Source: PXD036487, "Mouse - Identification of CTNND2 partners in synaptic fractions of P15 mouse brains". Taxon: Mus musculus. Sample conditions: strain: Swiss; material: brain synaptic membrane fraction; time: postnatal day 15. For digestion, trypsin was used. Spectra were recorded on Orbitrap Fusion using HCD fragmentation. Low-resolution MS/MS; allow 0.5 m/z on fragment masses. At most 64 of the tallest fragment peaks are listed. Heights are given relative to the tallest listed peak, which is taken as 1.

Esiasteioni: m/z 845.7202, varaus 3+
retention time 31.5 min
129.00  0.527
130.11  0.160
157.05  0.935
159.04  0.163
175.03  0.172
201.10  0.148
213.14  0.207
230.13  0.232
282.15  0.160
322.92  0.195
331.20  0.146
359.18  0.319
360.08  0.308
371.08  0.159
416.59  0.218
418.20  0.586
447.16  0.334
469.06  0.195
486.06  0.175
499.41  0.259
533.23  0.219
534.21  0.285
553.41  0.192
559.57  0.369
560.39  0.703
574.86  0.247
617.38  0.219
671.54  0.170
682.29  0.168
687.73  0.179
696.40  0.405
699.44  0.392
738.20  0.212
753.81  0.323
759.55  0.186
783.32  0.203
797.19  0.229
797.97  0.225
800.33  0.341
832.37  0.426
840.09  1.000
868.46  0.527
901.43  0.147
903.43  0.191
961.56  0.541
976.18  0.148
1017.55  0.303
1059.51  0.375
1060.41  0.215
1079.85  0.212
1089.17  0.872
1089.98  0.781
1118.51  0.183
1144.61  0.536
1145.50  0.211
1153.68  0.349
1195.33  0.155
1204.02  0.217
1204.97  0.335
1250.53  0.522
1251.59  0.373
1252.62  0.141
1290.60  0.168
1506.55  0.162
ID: KTEPSAWTQDTGDTNANGKDWGR (prob. 99%)
Precursor error: -1.4 ppm
Intensity explained: 54%
Cleavages seen: 17 of 22
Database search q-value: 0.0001
Source protein: Protein LYRIC (Mtdh, Q80WJ7)
Protein's organism: Mus musculus
Order not fixed by the main ion series: P4-A6, N17-K19, W21-G22
Assignments: 840.09 prec-18^3, 157.05 y1-18, 1089.17 y20^2, 418.20 y3, 961.56 y17^2, 1144.61 b10 or y21-18^2, 868.46 y16^2, 832.37 y7, 696.40 y13^2, 1059.51 b20^2, 1153.68 y21^2, 800.33 b7, 753.81 y14^2, 359.18 b3, 1017.55 y9, 230.13 b2, 617.38 y11^2, 533.23 y4, 416.59 y7^2, 1204.02 y22^2, 213.14 b2-17, 783.32 b7-17, 903.43 y8, 1118.51 y10, 175.03 y1, 1290.60 y12, 159.04 imm(W), 1506.55 y14, 901.43 b8, 331.20 a3 or y5^2